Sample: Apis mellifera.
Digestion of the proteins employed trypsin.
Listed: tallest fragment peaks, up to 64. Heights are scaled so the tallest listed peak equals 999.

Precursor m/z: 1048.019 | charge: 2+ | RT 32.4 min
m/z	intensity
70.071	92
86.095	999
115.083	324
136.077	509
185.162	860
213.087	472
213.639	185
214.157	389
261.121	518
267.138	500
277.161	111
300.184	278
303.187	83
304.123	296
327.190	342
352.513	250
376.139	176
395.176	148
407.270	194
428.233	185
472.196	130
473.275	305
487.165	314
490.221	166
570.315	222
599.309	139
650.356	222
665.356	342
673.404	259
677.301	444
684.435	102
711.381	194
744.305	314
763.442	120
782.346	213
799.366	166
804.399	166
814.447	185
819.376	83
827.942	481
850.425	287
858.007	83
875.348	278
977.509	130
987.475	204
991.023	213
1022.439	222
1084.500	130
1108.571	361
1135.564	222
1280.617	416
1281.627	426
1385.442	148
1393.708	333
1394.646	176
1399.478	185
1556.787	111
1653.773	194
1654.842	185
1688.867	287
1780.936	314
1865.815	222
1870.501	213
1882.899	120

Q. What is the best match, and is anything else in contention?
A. LVNDPYISTDYMIYLFK
Reliability: high, 99%
Alternatives: none found

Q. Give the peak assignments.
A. {"immonium L/I": 86.095, "a2": 185.162, "immonium Y": 136.077, "b11": 1281.627, "y10": 1280.617, "y11": 1393.708, "y4": 570.315, "y15-NH3": 1865.815, "y3": 407.270, "y13": 1653.773, "y6": 814.447, "b12-H2O": 1394.646, "y7": 977.509, "y15": 1882.899, "y2-NH3": 277.161, "y12": 1556.787}

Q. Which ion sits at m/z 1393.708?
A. The ion y11 gives the peak at m/z 1393.708; it corresponds to the last 11 residues (ISTDYMIYLFK), charge 1+.

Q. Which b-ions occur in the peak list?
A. b11.

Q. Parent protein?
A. glyceraldehyde-3-phosphate dehydrogenase (phosphorylating) (413924, A0A7M7GYR6), residues 55 to 71.